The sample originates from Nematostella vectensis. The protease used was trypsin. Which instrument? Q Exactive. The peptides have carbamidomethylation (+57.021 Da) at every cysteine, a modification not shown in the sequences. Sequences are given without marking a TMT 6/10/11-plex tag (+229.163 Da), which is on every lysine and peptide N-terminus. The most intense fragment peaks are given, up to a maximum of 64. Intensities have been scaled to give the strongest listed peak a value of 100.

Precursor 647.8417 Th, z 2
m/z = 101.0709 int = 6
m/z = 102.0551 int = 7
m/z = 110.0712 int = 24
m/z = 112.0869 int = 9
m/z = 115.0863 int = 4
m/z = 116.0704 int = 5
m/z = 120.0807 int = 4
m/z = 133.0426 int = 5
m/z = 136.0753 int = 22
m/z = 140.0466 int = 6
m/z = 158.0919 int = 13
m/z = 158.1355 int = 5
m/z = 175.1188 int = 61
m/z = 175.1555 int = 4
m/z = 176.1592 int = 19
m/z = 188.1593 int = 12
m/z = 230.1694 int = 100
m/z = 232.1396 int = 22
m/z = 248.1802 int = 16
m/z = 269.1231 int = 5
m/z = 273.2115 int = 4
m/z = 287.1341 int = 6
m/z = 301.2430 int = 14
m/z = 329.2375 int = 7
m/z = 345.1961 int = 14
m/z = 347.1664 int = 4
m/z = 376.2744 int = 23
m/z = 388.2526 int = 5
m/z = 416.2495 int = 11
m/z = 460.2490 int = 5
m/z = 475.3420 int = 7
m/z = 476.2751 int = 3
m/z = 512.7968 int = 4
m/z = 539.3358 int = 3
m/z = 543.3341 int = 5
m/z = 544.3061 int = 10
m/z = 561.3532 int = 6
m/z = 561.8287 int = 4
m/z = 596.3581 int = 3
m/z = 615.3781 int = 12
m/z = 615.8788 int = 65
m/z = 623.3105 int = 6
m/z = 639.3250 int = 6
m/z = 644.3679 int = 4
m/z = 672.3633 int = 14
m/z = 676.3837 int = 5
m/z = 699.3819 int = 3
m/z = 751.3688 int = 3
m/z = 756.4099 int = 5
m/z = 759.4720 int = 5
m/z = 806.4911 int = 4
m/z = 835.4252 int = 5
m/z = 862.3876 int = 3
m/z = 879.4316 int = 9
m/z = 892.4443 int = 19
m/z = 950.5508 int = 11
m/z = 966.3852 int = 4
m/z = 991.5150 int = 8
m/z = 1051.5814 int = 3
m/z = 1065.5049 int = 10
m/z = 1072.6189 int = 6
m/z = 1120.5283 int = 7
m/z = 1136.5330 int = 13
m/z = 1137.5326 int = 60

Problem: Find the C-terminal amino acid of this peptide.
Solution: Residue: arginine (R).

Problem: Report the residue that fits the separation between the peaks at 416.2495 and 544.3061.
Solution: Subtraction gives 128.0566, which matches the residue mass of glutamine (Q) (128.0586).

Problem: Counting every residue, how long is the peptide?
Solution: Residues: 8.

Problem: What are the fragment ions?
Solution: y1+ at 175.1188, y4+ at 460.2490, y5+ at 623.3105, y6+ at 751.3688, y7+ at 879.4316, b1+ at 416.2495, b2+ at 544.3061, b3+ at 672.3633, b4+ at 835.4252, b5+ at 892.4443, b6+ at 991.5150, y1-NH3+ at 158.0919, y2-NH3+ at 287.1341, a1+ at 388.2526, a3+ at 644.3679, precursor-NH3++ at 639.3250, immonium Q at 101.0709, immonium E at 102.0551, immonium R-NH3 at 112.0869, immonium Y at 136.0753, tag ion at 230.1694

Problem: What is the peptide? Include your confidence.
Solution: WQQYGVER, 99%

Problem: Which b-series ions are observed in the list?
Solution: b1, b2, b3, b4, b5 and b6.

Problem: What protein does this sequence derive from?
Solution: Uncharacterized protein (NEMVEDRAFT_v1g100342, A7S0Z8), residues 32 to 39.